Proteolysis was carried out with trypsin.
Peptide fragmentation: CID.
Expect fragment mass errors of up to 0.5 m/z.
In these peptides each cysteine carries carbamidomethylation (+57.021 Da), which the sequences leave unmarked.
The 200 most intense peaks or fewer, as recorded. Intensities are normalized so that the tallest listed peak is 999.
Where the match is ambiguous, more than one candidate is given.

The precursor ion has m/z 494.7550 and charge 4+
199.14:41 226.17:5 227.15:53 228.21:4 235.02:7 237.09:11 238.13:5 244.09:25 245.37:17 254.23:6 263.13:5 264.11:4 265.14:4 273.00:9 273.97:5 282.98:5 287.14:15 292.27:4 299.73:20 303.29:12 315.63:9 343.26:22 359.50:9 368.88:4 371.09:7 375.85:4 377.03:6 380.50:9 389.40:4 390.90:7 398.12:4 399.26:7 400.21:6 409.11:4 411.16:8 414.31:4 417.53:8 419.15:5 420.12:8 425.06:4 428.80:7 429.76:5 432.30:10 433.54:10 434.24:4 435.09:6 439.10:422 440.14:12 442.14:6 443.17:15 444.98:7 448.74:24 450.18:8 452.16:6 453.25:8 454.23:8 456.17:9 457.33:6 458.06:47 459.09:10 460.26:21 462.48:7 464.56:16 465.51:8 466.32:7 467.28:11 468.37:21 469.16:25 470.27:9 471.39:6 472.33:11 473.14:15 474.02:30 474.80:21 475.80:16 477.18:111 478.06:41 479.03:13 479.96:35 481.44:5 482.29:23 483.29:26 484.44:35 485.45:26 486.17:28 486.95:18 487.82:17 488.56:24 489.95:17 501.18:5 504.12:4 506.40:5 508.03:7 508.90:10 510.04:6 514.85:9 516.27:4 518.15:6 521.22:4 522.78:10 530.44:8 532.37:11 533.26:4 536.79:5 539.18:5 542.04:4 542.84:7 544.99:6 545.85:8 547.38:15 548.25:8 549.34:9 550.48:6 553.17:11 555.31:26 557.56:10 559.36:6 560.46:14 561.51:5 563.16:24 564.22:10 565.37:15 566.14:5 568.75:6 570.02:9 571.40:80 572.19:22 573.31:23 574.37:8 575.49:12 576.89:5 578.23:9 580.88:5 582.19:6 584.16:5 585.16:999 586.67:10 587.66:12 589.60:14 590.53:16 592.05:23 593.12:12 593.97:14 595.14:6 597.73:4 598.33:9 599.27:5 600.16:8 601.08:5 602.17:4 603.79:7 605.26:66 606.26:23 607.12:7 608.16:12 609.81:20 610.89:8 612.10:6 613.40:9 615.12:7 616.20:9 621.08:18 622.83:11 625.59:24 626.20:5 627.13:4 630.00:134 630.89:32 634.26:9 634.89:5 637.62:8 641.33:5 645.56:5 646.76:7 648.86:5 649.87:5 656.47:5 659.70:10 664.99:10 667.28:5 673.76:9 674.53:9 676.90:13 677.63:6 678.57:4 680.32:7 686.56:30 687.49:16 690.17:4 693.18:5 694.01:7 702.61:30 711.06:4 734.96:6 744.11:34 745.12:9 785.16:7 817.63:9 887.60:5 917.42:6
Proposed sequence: DSRDVGEEKELLDFVPK
P(correct): 99%
Competing matches: none
Modifications: none
Calculated monoisotopic mass: 1974.9898 Da
Error: +0.5 ppm
Intensity explained: 8%
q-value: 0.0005
Assigned peaks:
244.09,y2
343.26,y3
474.02,b4
605.26,y5
606.26,y5 13C
630.00,b11++ or b6